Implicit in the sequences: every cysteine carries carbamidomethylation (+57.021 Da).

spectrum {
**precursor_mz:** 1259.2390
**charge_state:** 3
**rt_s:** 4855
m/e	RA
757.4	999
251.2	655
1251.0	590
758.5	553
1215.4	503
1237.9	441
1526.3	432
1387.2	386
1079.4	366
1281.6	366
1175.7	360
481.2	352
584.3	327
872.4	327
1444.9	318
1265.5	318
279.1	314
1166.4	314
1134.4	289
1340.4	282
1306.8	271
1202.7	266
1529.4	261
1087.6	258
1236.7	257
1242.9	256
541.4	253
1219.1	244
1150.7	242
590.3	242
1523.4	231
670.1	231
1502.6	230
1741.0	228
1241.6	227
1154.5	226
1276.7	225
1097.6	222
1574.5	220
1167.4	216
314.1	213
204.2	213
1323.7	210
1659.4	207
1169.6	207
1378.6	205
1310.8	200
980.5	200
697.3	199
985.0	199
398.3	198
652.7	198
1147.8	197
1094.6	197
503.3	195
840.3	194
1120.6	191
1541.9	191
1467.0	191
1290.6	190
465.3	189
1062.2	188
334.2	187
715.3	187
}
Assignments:
- y2, 204.2
- y5, 590.3
- y11, 1175.7
- y20^2, 1166.4
- y21^2, 1215.4
- y22^2, 1265.5
- y24^2, 1387.2
- y25^2, 1444.9
- y26^2, 1526.3
- y28^3, 1079.4
- b2, 279.1
- b4, 541.4
- b20^2, 1236.7
- y3-H2O, 314.1
- a2, 251.2
- a3, 398.3
- y15 or y30-NH3^2, 1741.0
Best candidate: MFFDALYDEDVVKEDAFYSWESSKDPAEQ(deam)QGK (0.50) or MFFDALYDEDVVKEDAFYSWESSKDPAEQQ(deam)GK (0.20)
Observed mass: 3774.695 Da

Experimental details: Organism: Homo sapiens. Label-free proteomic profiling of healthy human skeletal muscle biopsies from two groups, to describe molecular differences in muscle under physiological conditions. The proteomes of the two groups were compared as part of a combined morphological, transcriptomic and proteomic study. Sample conditions: material: skeletal muscle biopsy; clinical group: healthy (no neuromuscular disorder); extract: whole tissue protein lysate, tryptic digest. Cleaved with trypsin. Spectra from Orbitrap Fusion Lumos, fragmentation method HCD. Fragments were measured at unit resolution, so match them within 0.5 m/z.